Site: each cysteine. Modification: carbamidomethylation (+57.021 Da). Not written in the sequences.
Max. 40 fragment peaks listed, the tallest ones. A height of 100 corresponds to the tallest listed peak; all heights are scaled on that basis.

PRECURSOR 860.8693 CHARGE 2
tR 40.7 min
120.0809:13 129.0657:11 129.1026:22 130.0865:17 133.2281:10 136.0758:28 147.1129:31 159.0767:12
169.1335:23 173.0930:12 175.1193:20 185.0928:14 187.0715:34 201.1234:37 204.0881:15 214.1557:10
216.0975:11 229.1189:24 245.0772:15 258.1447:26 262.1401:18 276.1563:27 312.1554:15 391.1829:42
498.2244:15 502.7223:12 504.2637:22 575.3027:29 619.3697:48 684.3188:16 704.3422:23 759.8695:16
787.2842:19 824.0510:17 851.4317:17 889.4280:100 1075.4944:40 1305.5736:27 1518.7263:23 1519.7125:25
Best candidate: ADETDNWGQEALDEK - 0.99
Mods: none
Formula: C71H105N19O31
Theoretical neutral mass: 1719.7224 Da
Mass error: +1.0 ppm
Matched intensity: 54%
Bond coverage: 9 of 14
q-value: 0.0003
Measured neutral mass: 1719.724 Da
Residues the ladder does not order: A1-D2, E3-N6, G8-Q9
Peak assignments:
y8 889.4280
y3 391.1829
y9 1075.4944
LD-28 internal 201.1234
b2 187.0715
y1 147.1129
y5 575.3027
y2 276.1563
y2-18 258.1447
LD internal 229.1189
y6 704.3422
y1-18 129.1026
y4 504.2637
y1-17 130.0865
DE internal 245.0772
a2 159.0767

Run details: Proteolysis: trypsin. Tandem mass spectra were obtained by HCD.